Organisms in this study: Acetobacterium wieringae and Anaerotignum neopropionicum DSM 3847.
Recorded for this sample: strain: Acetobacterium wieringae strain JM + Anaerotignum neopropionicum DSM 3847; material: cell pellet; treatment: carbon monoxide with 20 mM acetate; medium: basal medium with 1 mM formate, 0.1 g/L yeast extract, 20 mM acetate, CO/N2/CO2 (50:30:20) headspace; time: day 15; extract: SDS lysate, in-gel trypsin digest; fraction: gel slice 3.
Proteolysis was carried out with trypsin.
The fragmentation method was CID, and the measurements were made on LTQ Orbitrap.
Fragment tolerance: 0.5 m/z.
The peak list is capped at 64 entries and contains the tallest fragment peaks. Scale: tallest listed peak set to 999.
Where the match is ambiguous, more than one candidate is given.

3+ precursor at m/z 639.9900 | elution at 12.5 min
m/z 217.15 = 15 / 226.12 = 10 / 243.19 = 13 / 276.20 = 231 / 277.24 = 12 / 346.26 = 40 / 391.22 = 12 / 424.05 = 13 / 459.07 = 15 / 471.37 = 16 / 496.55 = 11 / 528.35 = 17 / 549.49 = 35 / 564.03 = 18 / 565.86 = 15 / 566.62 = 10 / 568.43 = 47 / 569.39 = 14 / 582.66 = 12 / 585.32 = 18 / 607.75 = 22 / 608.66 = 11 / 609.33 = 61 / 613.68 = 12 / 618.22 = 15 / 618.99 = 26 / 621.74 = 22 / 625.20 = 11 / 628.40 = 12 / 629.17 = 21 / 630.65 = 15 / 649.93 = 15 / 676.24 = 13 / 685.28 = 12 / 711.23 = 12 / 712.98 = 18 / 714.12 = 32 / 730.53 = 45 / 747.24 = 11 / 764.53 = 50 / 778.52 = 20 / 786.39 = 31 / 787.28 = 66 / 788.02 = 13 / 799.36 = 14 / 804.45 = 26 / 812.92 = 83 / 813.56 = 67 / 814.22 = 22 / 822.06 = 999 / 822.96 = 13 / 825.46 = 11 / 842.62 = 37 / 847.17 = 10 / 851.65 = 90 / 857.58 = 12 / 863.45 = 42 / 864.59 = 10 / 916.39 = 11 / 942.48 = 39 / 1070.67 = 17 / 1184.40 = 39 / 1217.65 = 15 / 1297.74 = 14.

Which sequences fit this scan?
SEEINKPEKVNTSADTR
Conf.: near certain

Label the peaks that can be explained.
276.20 y2
346.26 b3
549.49 y5
609.33 y11²⁺
730.53 y13²⁺
787.28 y14²⁺
812.92 b15-H2O²⁺
822.06 b15²⁺
842.62 y15-H2O²⁺
851.65 y15²⁺
863.45 y8
864.59 y8 isotope

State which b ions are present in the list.
b3 and b15.

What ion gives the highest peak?
Ion b15²⁺ is the peak at m/z 822.06: the first 15 residues (SEEINKPEKVNTSAD), charge 2+.

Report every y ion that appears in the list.
y2, y5, y8, y11, y13, y14 and y15.